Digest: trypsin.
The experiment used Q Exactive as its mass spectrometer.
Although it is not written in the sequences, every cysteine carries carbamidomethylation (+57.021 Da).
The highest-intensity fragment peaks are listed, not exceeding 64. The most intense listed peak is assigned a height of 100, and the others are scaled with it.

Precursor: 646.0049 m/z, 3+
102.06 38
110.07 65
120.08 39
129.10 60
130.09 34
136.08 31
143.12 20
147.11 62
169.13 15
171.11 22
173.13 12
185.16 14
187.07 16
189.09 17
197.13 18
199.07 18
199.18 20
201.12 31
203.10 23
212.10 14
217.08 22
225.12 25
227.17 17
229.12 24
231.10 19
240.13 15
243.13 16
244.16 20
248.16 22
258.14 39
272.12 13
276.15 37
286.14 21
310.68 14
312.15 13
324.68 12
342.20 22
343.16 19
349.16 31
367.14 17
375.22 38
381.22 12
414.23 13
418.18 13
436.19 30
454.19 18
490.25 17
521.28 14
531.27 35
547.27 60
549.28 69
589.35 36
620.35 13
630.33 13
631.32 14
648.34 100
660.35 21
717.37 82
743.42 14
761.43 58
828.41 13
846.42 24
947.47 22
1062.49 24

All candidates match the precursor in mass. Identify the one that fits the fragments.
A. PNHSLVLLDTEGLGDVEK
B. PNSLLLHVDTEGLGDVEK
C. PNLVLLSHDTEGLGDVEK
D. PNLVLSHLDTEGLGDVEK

Select A (PNHSLVLLDTEGLGDVEK). b and y ions with a match: 18 for A, 11 for B, 11 for C and 13 for D.

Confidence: 0.99
Ions assigned: 147.11 y1 | 276.15 y2 | 375.22 y3 | 490.25 y4 | 547.27 y5 | 660.35 y6 | 717.37 y7 | 846.42 y8 | 947.47 y9 | 1062.49 y10 | 212.10 b2 | 349.16 b3 | 436.19 b4 | 549.28 b5 | 648.34 b6 | 324.68 b6^2+ | 761.43 b7 | 381.22 b7^2+ | 129.10 y1-18 | 130.09 y1-17 | 258.14 y2-18 | 828.41 y8-18 | 418.18 b4-18 | 531.27 b5-18 | 630.33 b6-18 | 631.32 b6-17 | 743.42 b7-18 | 521.28 a5 | 620.35 a6 | 143.12 GL-28 internal | 171.11 GL internal | 173.13 SL-28 internal | 187.07 EG internal | 189.09 DT-28 internal | 199.07 DT-18 internal | 199.18 LL-28 internal | 201.12 SL internal | 203.10 TE-28 internal | 217.08 DT internal | 227.17 LL internal | 229.12 LD internal | 231.10 TE internal | 272.12 GDV internal | 286.14 LGD internal | 342.20 LLD internal | 343.16 GLGD internal | 102.06 imm E | 110.07 imm H